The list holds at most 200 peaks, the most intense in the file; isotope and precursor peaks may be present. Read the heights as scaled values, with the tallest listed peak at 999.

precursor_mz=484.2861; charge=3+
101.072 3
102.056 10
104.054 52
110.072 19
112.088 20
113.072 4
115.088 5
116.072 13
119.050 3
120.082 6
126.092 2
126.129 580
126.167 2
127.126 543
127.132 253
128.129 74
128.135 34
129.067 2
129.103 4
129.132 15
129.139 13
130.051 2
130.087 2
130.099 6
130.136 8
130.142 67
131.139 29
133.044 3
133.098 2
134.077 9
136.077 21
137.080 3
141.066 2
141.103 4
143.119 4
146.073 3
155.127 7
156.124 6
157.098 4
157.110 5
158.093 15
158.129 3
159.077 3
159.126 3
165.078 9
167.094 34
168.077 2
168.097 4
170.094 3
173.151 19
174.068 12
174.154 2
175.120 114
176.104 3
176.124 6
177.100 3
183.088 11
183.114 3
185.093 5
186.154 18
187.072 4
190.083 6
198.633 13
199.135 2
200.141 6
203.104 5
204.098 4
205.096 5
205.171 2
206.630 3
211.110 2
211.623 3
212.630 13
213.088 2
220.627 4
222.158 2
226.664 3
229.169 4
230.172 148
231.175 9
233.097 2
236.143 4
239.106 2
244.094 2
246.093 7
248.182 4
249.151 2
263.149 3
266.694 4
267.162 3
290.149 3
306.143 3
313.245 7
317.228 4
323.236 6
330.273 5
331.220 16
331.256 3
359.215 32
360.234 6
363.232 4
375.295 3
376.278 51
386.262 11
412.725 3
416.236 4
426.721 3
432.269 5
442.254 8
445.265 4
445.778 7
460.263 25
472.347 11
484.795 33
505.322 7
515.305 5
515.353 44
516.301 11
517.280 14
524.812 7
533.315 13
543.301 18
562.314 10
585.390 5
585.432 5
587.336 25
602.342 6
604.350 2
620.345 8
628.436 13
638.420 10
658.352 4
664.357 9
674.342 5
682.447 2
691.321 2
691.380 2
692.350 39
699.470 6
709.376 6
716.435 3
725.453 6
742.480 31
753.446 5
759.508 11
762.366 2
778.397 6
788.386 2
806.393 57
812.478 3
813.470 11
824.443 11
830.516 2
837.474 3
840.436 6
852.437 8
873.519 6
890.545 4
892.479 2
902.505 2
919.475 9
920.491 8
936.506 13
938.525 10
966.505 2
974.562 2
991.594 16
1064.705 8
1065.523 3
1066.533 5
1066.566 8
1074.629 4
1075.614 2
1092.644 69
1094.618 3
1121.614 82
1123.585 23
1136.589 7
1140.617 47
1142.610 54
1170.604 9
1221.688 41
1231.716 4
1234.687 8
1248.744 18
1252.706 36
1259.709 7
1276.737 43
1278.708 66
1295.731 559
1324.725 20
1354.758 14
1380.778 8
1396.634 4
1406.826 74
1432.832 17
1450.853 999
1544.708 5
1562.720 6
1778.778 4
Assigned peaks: y1 = 175.120; y2^2 = 266.694; y3^2 = 323.236; y4 = 759.508; y5 = 890.545; y5^2 = 445.778; y6 = 991.594; y7 = 1092.644; b1 = 359.215; b2 = 460.263; b4 = 692.350; b5 = 806.393; b6 = 919.475; b7 = 1276.737; y1-18 = 157.110; y1-17 = 158.093; y2-17 = 515.353; y3-17 = 628.436; y4-17 = 742.480; y5-17 = 873.519; y6-17 = 974.562; y7-18 = 1074.629; y7-17 = 1075.614; b2-18 = 442.254; b3-18 = 543.301; b4-18 = 674.342; b5-18 = 788.386; b7-17 = 1259.709; a1 = 331.220; a2 = 432.269; a3 = 533.315; a4 = 664.357; a5 = 778.397; a7 = 1248.744; prec = 1450.853; E immonium = 102.056; M immonium = 104.054; R-17 immonium = 112.088; tag ion = 230.172; reporter = 126.129; reporter = 127.126; reporter = 127.132; reporter = 128.129; reporter = 128.135; reporter = 129.132; reporter = 129.139; reporter = 130.136; reporter = 130.142; reporter = 131.139; y1 iso1 = 176.124; tag ion iso1 = 231.175
Putative IDs:
- (+229.16)-ETTMNIK(+229.16)R: 99%
Share of listed intensity explained: 65%; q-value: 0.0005

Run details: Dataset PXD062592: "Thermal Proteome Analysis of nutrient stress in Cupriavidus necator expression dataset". Taxonomy: Cupriavidus necator H16. Recorded for this sample: strain: H16; material: cells. Enzyme used for proteolysis: trypsin. The instrument used was Q Exactive. Charge deconvolution was applied to those fragments whose charge was readable.